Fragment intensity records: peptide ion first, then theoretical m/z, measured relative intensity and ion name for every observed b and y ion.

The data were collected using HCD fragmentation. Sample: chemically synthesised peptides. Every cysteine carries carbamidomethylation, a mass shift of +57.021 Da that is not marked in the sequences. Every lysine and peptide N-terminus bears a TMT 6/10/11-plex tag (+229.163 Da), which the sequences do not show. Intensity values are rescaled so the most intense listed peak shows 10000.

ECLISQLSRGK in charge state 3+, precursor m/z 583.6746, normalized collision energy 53
295.20 ; intensité 100 "y3(2+)"
338.72 ; intensité 200 "y4(2+)"
359.21 ; intensité 6699 "b1"
376.28 ; intensité 1801 "y1"
395.26 ; intensité 100 "y5(2+)"
433.30 ; intensité 3799 "y2"
459.29 ; intensité 100 "y6(2+)"
502.81 ; intensité 100 "y7(2+)"
519.24 ; intensité 10000 "b2"
632.33 ; intensité 4500 "b3"
676.43 ; intensité 100 "y4"
745.41 ; intensité 1200 "b4"
789.51 ; intensité 100 "y5"
832.44 ; intensité 600 "b5"
1004.60 ; intensité 400 "y7"
1117.69 ; intensité 100 "y8"

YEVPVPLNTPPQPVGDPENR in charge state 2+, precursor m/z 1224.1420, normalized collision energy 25
515.26 ; intensité 10000 "y4"
522.28 ; intensité 1666 "b2"
621.34 ; intensité 5000 "b3"
817.47 ; intensité 5000 "b5"
1205.59 ; intensité 3333 "y11"
1242.69 ; intensité 3333 "b9"
1630.82 ; intensité 1666 "y15"
1826.94 ; intensité 1666 "y17"

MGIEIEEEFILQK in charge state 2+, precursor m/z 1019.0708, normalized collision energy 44
361.21 ; intensité 4199 "b1"
376.28 ; intensité 6299 "y1"
418.23 ; intensité 7798 "b2"
504.33 ; intensité 4600 "y2"
531.32 ; intensité 4700 "b3"
617.42 ; intensité 4299 "y3"
660.36 ; intensité 10000 "b4"
730.50 ; intensité 1100 "y4"
773.44 ; intensité 2900 "b5"
877.57 ; intensité 800 "y5"
902.49 ; intensité 3000 "b6"
1006.61 ; intensité 400 "y6"
1031.53 ; intensité 2300 "b7"
1135.66 ; intensité 300 "y7"
1160.57 ; intensité 3000 "b8"
1264.70 ; intensité 200 "y8"
1307.64 ; intensité 1500 "b9"
1377.78 ; intensité 200 "y9"
1420.72 ; intensité 300 "b10"

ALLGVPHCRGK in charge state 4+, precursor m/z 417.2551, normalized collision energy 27
296.17 ; intensité 200 "y5(3+)"
301.21 ; intensité 200 "b1"
328.52 ; intensité 3101 "y6(3+)"
375.22 ; intensité 400 "y4(2+)"
414.29 ; intensité 1200 "b2"
443.75 ; intensité 1200 "y5(2+)"
492.27 ; intensité 10000 "y6(2+)"
527.38 ; intensité 300 "b3"
541.81 ; intensité 200 "y7(2+)"
570.32 ; intensité 1100 "y8(2+)"
584.40 ; intensité 4199 "b4"
683.47 ; intensité 700 "b5"

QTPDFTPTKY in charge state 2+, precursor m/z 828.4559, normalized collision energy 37
358.23 ; intensité 7798 "b1"
459.28 ; intensité 5298 "b2"
539.34 ; intensité 1899 "y2"
640.39 ; intensité 600 "y3"
671.36 ; intensité 5000 "b4"
737.44 ; intensité 10000 "y4"
737.92 ; intensité 900 "b9(2+)"
818.42 ; intensité 1899 "b5"
838.49 ; intensité 1899 "y5"
919.47 ; intensité 2100 "b6"
985.56 ; intensité 2300 "y6"
1100.58 ; intensité 500 "y7"
1197.64 ; intensité 3301 "y8"
1298.68 ; intensité 1100 "y9"